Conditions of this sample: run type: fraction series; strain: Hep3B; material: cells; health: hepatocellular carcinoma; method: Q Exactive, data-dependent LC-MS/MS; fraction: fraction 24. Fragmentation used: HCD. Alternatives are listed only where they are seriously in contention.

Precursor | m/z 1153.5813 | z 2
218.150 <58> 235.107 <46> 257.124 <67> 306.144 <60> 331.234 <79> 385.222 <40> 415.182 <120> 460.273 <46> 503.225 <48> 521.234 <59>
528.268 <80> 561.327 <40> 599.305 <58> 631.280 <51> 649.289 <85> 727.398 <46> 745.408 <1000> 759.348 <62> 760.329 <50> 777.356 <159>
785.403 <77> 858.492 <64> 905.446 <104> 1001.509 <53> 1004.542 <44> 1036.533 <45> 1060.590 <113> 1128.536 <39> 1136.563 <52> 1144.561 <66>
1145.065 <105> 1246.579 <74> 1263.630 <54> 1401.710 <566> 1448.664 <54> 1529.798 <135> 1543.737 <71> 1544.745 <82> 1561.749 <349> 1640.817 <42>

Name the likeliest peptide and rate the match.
{"SFASQQQKPEDTTIPSTELAK": "99%"}

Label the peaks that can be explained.
218.150 (y2) | 235.107 (b2) | 257.124 (int(QQ)) | 306.144 (b3) | 331.234 (y3) | 385.222 (int(QQK)) | 415.182 (int(PSTE)) | 460.273 (y4) | 503.225 (b5-18) | 521.234 (b5) | 528.268 (int(PSTEL)) | 561.327 (y5) | 599.305 (int(PSTELA)) | 631.280 (b6-18) | 649.289 (b6) | 727.398 (y7-18) | 745.408 (y7) | 759.348 (b7-18) | 760.329 (b7-17) | 777.356 (b7) | 858.492 (y8) | 905.446 (b8) | 1036.533 (y19^2) | 1060.590 (y10) | 1144.561 (parent-18^2) | 1145.065 (parent-17^2) | 1246.579 (b11) | 1401.710 (y13) | 1448.664 (b13) | 1529.798 (y14) | 1543.737 (b14-18) | 1544.745 (b14-18 isotope) | 1561.749 (b14)